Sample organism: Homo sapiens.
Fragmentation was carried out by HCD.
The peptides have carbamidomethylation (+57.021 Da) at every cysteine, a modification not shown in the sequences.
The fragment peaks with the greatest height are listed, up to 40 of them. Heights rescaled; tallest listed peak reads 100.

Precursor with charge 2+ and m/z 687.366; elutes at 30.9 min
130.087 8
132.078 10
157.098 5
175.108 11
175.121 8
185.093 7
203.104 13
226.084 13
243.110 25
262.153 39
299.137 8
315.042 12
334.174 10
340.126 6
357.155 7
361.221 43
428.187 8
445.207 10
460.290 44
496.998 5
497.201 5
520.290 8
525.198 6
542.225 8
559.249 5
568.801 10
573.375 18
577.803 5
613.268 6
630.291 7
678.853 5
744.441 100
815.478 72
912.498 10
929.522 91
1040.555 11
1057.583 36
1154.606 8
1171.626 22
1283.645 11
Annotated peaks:
175.121,y1
262.153,y2
361.221,y3
460.290,y4
573.375,y5
744.441,y7
815.478,y8
929.522,y9
1057.583,y10
1171.626,y11
203.104,b2
445.207,b4
559.249,b5
630.291,b6
912.498,y9-NH3
1040.555,y10-NH3
520.290,y10-H2O 2+
1154.606,y11-NH3
577.803,y11-NH3 2+
185.093,b2-H2O
299.137,b3-H2O
542.225,b5-NH3
175.108,a2
678.853,prec-NH3 2+
243.110,int. NQ
357.155,int. NQN
Possible sequences:
- TTNQNAGNIVVSR: 99%
PTMs: none | Molecular formula: C55H96N20O21 | Calculated mass: 1372.7059 Da | Protein match: Noelin-2 (OLFM2, O95897) | Protein's organism: Homo sapiens | Residues whose order the peaks leave open: G7-N8